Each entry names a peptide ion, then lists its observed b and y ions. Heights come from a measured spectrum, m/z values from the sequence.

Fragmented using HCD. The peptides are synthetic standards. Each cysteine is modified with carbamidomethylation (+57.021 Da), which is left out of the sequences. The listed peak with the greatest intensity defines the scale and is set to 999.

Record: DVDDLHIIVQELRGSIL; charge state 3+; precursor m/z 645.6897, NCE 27
-----
132.102 → 524 = y1
215.103 → 350 = b2
245.186 → 125 = y2
445.157 → 50 = b4
458.267 → 50 = y8²⁺
461.237 → 75 = b8²⁺
507.801 → 50 = y9²⁺
545.341 → 100 = y5
658.425 → 225 = y6
689.414 → 50 = y12²⁺
695.299 → 100 = b6
745.956 → 50 = y13²⁺
773.915 → 100 = b13²⁺
787.467 → 300 = y7
802.426 → 50 = b14²⁺
803.470 → 100 = y14²⁺
808.384 → 200 = b7
845.942 → 924 = b15²⁺
860.983 → 999 = y15²⁺
902.484 → 749 = b16²⁺
915.526 → 325 = y8
921.468 → 250 = b8
1014.594 → 150 = y9
1020.536 → 150 = b9
1127.678 → 75 = y10
-----

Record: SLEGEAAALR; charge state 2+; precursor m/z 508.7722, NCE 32
-----
175.119 → 110 = y1
201.123 → 490 = b2
288.203 → 60 = y2
330.166 → 40 = b3
359.240 → 170 = y3
387.187 → 10 = b4
430.277 → 220 = y4
501.314 → 400 = y5
630.357 → 120 = y6
687.378 → 849 = y7
816.421 → 999 = y8
-----

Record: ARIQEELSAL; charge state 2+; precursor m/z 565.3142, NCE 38
-----
132.102 → 430 = y1
203.139 → 280 = y2
228.146 → 60 = b2
299.669 → 30 = b5²⁺
341.230 → 40 = b3
364.190 → 40 = b6²⁺
469.288 → 170 = b4
598.331 → 380 = b5
727.373 → 999 = b6
840.457 → 270 = b7
927.489 → 340 = b8
998.527 → 130 = b9
-----

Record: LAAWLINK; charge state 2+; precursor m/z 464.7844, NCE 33
-----
147.113 → 180 = y1
185.128 → 999 = b2
256.166 → 130 = b3
261.156 → 889 = y2
337.205 → 30 = y5²⁺
372.724 → 10 = y6²⁺
374.240 → 609 = y3
442.245 → 360 = b4
487.324 → 639 = y4
555.329 → 80 = b5
673.403 → 410 = y5
744.440 → 819 = y6
815.477 → 539 = y7
-----

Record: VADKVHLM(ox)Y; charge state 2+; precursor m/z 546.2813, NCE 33
-----
171.113 → 699 = b2
182.081 → 330 = y1
286.140 → 180 = b3
325.685 → 110 = b6²⁺
329.117 → 619 = y2
382.227 → 270 = b7²⁺
403.715 → 120 = y6²⁺
414.235 → 210 = b4
442.201 → 260 = y3
455.744 → 410 = b8²⁺
461.229 → 330 = y7²⁺
496.747 → 799 = y8²⁺
513.303 → 250 = b5
579.260 → 659 = y4
650.362 → 539 = b6
678.328 → 340 = y5
763.446 → 360 = b7
806.423 → 300 = y6
921.450 → 999 = y7
992.487 → 779 = y8
-----

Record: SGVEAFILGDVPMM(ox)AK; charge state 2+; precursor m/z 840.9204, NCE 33
-----
145.061 → 20 = b2
147.113 → 60 = y1
218.150 → 50 = y2
244.129 → 180 = b3
365.185 → 110 = y3
373.172 → 130 = b4
444.209 → 220 = b5
496.226 → 20 = y4
591.277 → 350 = b6
593.279 → 999 = y5
692.347 → 260 = y6
704.361 → 180 = b7
807.374 → 90 = y7
817.445 → 50 = b8
864.395 → 609 = y8
977.479 → 470 = y9
989.494 → 20 = b10
1090.563 → 250 = y10
1237.632 → 140 = y11
1308.669 → 60 = y12
1437.712 → 20 = y13
-----

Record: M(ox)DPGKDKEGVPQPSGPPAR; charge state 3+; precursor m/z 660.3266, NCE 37
-----
175.119 → 30 = y1
263.070 → 100 = b2
341.188 → 100 = y7²⁺
343.209 → 10 = y3
440.262 → 50 = y4
453.743 → 40 = y9²⁺
497.283 → 90 = y5
584.315 → 120 = y6
681.368 → 999 = y7
809.426 → 60 = y8
810.429 → 30 = y16²⁺
858.955 → 30 = y17²⁺
906.479 → 290 = y9
1062.569 → 20 = y11
1073.493 → 40 = b10
-----

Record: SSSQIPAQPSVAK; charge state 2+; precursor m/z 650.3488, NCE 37
-----
147.113 → 30 = y1
175.071 → 410 = b2
218.150 → 100 = y2
262.103 → 30 = b3
317.218 → 60 = y3
390.162 → 260 = b4
399.229 → 70 = y8²⁺
404.250 → 50 = y4
501.303 → 979 = y5
503.246 → 70 = b5
629.362 → 40 = y6
700.399 → 60 = y7
797.452 → 999 = y8
910.536 → 80 = y9
-----

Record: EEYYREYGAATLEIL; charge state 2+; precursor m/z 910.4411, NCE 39
-----
132.102 → 390 = y1
245.186 → 624 = y2
259.092 → 780 = b2
422.156 → 250 = b3
545.727 → 94 = b8²⁺
581.246 → 78 = b9²⁺
741.320 → 515 = b5
870.363 → 375 = b6
1033.426 → 250 = b7
1090.448 → 609 = b8
1161.485 → 999 = b9
1232.522 → 968 = b10
1333.570 → 890 = b11
1446.654 → 219 = b12
1575.696 → 593 = b13
-----

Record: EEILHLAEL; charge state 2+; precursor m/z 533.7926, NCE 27
-----
132.102 → 999 = y1
259.092 → 317 = b2
261.145 → 146 = y2
332.182 → 24 = y3
372.177 → 61 = b3
403.724 → 24 = b7²⁺
404.750 → 37 = y7²⁺
445.266 → 37 = y4
468.245 → 37 = b8²⁺
582.325 → 195 = y5
622.320 → 134 = b5
695.409 → 256 = y6
735.404 → 183 = b6
806.441 → 305 = b7
808.493 → 317 = y7
935.483 → 390 = b8
937.535 → 49 = y8
-----

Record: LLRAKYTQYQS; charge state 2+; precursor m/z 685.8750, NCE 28
-----
106.050 → 20 = y1
227.175 → 60 = b2
234.108 → 400 = y2
383.277 → 160 = b3
397.172 → 260 = y3
423.763 → 30 = b7²⁺
454.314 → 70 = b4
487.793 → 160 = b8²⁺
525.230 → 40 = y4
569.324 → 519 = b9²⁺
572.791 → 30 = y9²⁺
582.409 → 260 = b5
626.278 → 60 = y5
629.333 → 30 = y10²⁺
633.354 → 999 = b10²⁺
745.472 → 220 = b6
789.341 → 30 = y6
846.520 → 120 = b7
917.436 → 20 = y7
974.578 → 420 = b8
988.473 → 20 = y8
1137.641 → 300 = b9
1144.575 → 20 = y9
-----

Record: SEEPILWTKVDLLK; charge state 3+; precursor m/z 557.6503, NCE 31
-----
147.113 → 170 = y1
217.082 → 929 = b2
260.197 → 60 = y2
346.124 → 120 = b3
373.281 → 90 = y3
408.763 → 50 = y7²⁺
488.308 → 50 = y4
501.803 → 140 = y8²⁺
558.345 → 350 = y9²⁺
587.376 → 80 = y5
614.887 → 120 = y10²⁺
663.413 → 999 = y11²⁺
715.471 → 90 = y6
727.935 → 230 = y12²⁺
792.456 → 10 = y13²⁺
816.519 → 290 = y7
1002.598 → 360 = y8
1115.682 → 230 = y9
1228.766 → 30 = y10
-----